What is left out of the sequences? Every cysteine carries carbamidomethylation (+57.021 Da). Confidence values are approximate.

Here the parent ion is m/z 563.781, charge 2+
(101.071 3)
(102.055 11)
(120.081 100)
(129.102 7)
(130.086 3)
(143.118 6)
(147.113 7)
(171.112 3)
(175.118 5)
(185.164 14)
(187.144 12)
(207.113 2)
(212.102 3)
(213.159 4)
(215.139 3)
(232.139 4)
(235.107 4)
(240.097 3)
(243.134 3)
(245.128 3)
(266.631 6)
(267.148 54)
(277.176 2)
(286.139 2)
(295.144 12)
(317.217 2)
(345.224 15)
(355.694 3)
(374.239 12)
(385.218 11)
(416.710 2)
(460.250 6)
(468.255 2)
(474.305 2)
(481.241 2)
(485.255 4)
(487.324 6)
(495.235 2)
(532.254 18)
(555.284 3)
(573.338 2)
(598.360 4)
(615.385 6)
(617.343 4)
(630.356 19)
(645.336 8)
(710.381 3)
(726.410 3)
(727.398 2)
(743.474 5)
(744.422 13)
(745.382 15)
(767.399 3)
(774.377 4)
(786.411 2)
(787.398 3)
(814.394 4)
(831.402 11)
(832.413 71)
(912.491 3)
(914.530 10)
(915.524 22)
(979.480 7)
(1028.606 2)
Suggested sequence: FFSN(+0.98)GLDLGR - 99%
PTMs: deamidation on N4; Chemical formula: C51H75N13O16; Calculated mass: 1125.5455 Da; Bond coverage: 9 of 9; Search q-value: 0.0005; Observed mass: 1125.547 Da
Annotation: y(1) 175.12; y(2) 232.14; y(3) 345.22; y(4) 460.25; y(5) 573.34; y(6) 630.36; y(7) 745.38; y(8) 832.41; y(8) 2+ 416.71; y(9) 979.48; b(2) 295.14; y(9)-H2O 2+ 481.24; a(2) 267.15; internal GL-CO 143.12; internal GL 171.11; internal FS-CO 207.11; internal FS 235.11; internal N(+0.98)GL 286.14; Imm-F 120.08

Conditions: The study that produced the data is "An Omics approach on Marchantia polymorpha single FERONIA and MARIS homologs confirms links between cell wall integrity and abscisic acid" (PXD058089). The sample was obtained from Marchantia polymorpha. Experimental condition: run type: fraction series; material: thallus with rhizoids; pooled conditions: Tak-1, Tak-2, Mpfer-1, Mpmri-1; extract: strong cation exchange fractionation; fraction: SCX fraction 8. Digestion: trypsin. Acquisition: HCD on Q Exactive Plus.